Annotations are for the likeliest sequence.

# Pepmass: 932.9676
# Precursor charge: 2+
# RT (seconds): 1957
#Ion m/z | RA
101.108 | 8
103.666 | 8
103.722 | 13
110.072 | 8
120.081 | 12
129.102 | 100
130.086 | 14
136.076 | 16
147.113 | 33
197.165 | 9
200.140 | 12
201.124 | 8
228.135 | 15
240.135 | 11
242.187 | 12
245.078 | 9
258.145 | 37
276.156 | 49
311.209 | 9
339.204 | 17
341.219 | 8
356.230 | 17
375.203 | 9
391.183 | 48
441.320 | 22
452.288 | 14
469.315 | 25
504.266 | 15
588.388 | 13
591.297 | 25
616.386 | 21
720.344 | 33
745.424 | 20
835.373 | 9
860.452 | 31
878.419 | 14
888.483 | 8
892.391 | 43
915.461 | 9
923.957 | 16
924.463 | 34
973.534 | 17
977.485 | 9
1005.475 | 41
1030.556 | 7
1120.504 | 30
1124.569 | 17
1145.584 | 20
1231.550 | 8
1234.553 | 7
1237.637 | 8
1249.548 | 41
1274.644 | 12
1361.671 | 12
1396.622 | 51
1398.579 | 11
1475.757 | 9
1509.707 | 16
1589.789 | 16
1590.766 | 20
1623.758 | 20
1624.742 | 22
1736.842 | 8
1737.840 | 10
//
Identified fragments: 147.113 (y(1) +K) | 276.156 (y(2) +E) | 391.183 (y(3) +D) | 504.266 (y(4) +I) | 591.297 (y(5) +S) | 720.344 (y(6) +E) | 835.373 (y(7) +D) | 892.391 (y(8) +G) | 1005.475 (y(9) +L) | 1120.504 (y(10) +D) | 1249.548 (y(11) +E) | 1396.622 (y(12) +F) | 1509.707 (y(13) +L) | 1623.758 (y(14) +N) | 1736.842 (y(15) +L) | 242.187 (b(2) +KL) | 356.230 (b(3) +N) | 469.315 (b(4) +L) | 616.386 (b(5) +F) | 745.424 (b(6) +E) | 860.452 (b(7) +D) | 973.534 (b(8) +L) | 1030.556 (b(9) +G) | 1145.584 (b(10) +D) | 1274.644 (b(11) +E) | 1361.671 (b(12) +S) | 1589.789 (b(14) +ID) | 129.102 (y(1)-H2O) | 130.086 (y(1)-NH3) | 258.145 (y(2)-H2O) | 1231.550 (y(11)-H2O) | 339.204 (b(3)-NH3) | 452.288 (b(4)-NH3) | 101.108 (a(1)) | 441.320 (a(4)) | 588.388 (a(5)) | 923.957 (parent-H2O++) | 924.463 (parent-NH3++) | 200.140 (LN-CO internal) | 201.124 (SI internal) | 228.135 (LN internal) | 245.078 (ED internal) | 341.219 (LNL internal) | 375.203 (NLF internal) | 120.081 (imm(F)) | 1737.840 (y(15) iso1)
Rank 1: KLNLFEDLGDESIDEK
Conf.: secure, 99%
Alternative assignments: none
Elemental formula: C81H129N19O31
Intensity explained: 83%
Order not fixed by the main ion series: none

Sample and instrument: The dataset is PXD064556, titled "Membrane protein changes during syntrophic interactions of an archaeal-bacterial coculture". Species listed for the study: Nitratidesulfovibrio vulgaris str. Hildenborough and Methanococcus maripaludis S2. Sample conditions: treatment: monoculture; material: whole cells; medium: CCMA medium, anaerobic, 37 °C; time: stationary phase. Protease used: trypsin. MS/MS on Orbitrap Exploris 480, fragmentation by HCD.